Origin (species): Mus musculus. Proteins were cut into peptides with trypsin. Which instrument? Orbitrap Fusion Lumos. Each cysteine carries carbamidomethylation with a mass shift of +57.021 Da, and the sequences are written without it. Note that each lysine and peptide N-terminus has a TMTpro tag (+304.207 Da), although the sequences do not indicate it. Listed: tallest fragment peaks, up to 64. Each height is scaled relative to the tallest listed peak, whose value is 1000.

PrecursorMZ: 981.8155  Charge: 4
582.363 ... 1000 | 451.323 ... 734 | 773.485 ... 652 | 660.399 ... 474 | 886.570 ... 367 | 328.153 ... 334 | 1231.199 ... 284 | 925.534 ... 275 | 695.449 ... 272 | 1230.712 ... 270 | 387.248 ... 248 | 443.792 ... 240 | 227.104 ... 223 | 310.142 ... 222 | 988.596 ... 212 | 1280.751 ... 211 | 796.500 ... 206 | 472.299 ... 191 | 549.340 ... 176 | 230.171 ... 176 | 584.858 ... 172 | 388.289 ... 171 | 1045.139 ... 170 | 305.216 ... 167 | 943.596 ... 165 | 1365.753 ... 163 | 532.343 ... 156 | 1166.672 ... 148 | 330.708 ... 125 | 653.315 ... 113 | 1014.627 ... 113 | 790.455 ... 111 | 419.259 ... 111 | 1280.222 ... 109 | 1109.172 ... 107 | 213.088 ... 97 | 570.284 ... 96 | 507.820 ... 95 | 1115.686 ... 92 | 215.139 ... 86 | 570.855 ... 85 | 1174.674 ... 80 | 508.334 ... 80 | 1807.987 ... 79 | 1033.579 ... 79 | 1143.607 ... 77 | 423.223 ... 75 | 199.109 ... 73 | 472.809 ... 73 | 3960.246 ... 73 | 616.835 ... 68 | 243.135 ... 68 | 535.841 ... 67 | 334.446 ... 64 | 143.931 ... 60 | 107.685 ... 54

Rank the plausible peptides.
{"NLQLLGATAIEDKLQDQVPETIETLMK": "high"}

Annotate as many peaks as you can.
mz,ion
582.363,y2
451.323,y1
773.485,b4
660.399,b3
886.570,b5
328.153,int(PET)
925.534,y5
695.449,y3
1230.712,b17²⁺
227.104,int(PE)
310.142,int(PET-H2O)
988.596,b13²⁺
796.500,y4
1045.139,b14²⁺
305.216,whole tag
943.596,b6
1365.753,y9
532.343,b2
1166.672,b16²⁺
1014.627,b7
419.259,b1
1280.222,b18²⁺
1109.172,b15²⁺
570.284,int(PETIE)
1115.686,b8
215.139,int(TI)
199.109,int(PE-CO)
243.135,int(IE)

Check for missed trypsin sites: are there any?
1 altogether: after K13.

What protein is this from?
Phospholipid-transporting ATPase IA (Atp8a1, P70704), residues 650 to 676.

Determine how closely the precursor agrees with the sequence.
Expected m/z 981.8100; deviation +5.6 ppm.

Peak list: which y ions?
y1, y2, y3, y4, y5 and y9.